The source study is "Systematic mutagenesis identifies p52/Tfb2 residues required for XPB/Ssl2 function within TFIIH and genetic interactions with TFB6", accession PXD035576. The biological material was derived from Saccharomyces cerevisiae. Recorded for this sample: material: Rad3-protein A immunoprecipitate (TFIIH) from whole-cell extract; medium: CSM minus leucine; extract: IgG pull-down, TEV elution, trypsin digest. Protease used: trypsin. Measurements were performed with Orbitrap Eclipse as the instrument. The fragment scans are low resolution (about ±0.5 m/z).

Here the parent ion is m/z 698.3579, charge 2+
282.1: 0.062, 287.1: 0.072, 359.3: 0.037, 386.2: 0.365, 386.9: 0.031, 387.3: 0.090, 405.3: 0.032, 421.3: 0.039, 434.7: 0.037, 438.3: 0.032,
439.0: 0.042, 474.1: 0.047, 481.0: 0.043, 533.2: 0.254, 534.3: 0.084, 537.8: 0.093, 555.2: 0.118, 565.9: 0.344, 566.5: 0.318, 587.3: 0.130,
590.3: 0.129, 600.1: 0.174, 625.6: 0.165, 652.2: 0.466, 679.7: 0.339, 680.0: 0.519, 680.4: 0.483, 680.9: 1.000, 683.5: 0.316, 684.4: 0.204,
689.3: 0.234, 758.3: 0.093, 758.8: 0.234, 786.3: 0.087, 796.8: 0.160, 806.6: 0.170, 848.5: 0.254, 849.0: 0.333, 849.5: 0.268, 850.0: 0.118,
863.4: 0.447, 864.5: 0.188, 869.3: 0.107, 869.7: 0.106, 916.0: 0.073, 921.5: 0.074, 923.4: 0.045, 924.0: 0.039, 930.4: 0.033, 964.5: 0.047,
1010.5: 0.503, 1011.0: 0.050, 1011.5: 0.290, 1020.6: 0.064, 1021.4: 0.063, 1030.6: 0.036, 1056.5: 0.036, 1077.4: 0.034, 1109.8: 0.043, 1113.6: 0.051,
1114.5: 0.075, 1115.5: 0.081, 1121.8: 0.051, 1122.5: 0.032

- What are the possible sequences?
  #1 [Acetyl]-MLVFGPNSSFVR	99%

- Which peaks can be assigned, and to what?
  b2: 287.1
b3: 386.2
y3: 421.3
b4: 533.2
b4 13C: 534.3
b5: 590.3
parent-H2O++: 689.3
y8: 863.4
y8 13C: 864.5
y9: 1010.5
b10: 1122.5

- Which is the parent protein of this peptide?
  Zinc finger protein MSN4 (MSN4, P33749), residues 1 to 12.

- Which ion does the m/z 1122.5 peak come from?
  m/z 1122.5 is assigned as b10, that is, the first 10 residues (MLVFGPNSSF), charge 1+.